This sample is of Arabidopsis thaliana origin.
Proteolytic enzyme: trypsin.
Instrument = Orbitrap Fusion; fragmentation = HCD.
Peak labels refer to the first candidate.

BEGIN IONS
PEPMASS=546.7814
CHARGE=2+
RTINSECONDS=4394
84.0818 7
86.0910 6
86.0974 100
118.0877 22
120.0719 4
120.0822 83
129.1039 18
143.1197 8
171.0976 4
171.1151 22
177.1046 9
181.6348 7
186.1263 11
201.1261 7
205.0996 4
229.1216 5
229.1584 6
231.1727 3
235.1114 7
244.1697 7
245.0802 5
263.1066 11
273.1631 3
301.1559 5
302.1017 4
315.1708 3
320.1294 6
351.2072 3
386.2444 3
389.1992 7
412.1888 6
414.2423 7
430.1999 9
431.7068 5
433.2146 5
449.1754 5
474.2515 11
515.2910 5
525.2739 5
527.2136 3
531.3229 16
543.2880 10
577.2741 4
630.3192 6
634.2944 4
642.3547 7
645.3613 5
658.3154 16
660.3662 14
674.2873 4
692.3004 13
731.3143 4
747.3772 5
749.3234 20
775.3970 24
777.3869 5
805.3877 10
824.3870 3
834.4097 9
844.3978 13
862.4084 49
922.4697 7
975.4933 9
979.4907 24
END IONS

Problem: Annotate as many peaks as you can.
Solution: {"immonium K-NH3": 84.0818, "immonium L/I": 86.0974, "y_1": 118.0877, "immonium F": 120.0822, "a_2": 143.1197, "b_2": 171.1151, "int. GF-CO": 177.1046, "int. GK": 186.1263, "int. DI-CO": 201.1261, "int. GF": 205.0996, "int. DI": 229.1216, "y_2": 231.1727, "int. FD-CO": 235.1114, "int. DE": 245.0802, "int. FD": 263.1066, "int. GKD": 301.1559, "int. DEG": 302.1017, "int. EGK": 315.1708, "int. GFD": 320.1294, "int. GKDI": 414.2423, "int. DEGK": 430.1999, "b_8++": 431.7068, "b_4": 433.2146, "int. GFDE": 449.1754, "y_5": 531.3229, "y_6-H2O": 642.3547, "y_6": 660.3662, "b_7": 747.3772, "y_7": 775.3970, "a_8": 834.4097, "b_8-H2O": 844.3978, "b_8": 862.4084, "y_8": 922.4697, "b_9": 975.4933, "y_9": 979.4907}

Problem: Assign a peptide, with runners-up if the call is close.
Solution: LGFDEGKDIV
Match probability: 0.99

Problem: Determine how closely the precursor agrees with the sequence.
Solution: With a calculated m/z of 546.7822, the error comes to -1.5 ppm.

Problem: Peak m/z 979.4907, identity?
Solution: The peak at m/z 979.4907 is assigned to y_9, which represents the last 9 residues (GFDEGKDIV), charge 1+.

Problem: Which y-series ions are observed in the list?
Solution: y1, y2, y5, y6, y7, y8 and y9.

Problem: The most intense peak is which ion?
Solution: The peak at m/z 86.0974 is immonium L/I: the immonium ion of leucine or isoleucine.